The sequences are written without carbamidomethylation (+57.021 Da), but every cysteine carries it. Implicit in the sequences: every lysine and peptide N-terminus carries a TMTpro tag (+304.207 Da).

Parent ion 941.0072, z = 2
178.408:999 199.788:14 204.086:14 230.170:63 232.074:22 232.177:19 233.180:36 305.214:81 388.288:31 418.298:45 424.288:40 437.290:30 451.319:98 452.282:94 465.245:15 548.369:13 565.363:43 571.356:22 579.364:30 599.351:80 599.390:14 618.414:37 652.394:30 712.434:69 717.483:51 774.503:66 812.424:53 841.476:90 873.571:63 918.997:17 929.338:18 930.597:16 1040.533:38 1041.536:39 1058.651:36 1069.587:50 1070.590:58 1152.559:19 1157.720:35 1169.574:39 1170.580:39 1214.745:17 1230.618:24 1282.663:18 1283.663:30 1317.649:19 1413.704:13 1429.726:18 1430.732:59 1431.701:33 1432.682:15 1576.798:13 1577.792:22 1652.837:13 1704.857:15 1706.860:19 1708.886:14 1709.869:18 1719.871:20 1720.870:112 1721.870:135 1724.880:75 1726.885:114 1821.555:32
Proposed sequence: FFIEVECSNK (prob. 0.99)
Modified residues: only the fixed ones; Chemical formula: C73[13C]14H135N15[15N]4O24S; Calculated monoisotopic mass: 1879.9999 Da; Share of listed intensity explained: 29%; Bonds covered: 8 of 9; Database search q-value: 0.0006; Protein match: Cytosolic non-specific dipeptidase (CNDP2, Q96KP4); Protein's organism: Homo sapiens; Precursor neutral mass: 1880.000 Da; Cleavage: one end was not made by the enzyme
Interpreted peaks: 305.21 [intact tag] | 424.29 [a1] | 451.32 [y1] | 452.28 [b1] | 565.36 [y2] | 571.36 [a2] | 599.35 [b2] | 652.39 [y3] | 712.43 [b3] | 812.42 [y4] | 841.48 [b4] | 1040.53 [y6] | 1041.54 [y6 13C] | 1069.59 [b6] | 1070.59 [b6 13C] | 1152.56 [y7-NH3] | 1169.57 [y7] | 1170.58 [y7 13C] | 1282.66 [y8] | 1429.73 [y9]

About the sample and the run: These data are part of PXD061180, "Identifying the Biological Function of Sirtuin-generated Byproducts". The sample material stems from Homo sapiens. Experimental condition: strain: HCT116; material: cell lysate; extract: soluble fraction after 48-58 °C heat gradient; multiplexed treatments: water control, O-acetyl-ADP-ribose, ADP-ribose, nicotinamide, NAD, AMP (1 mM each). Digested with trypsin. Acquisition: HCD on Orbitrap Fusion Lumos.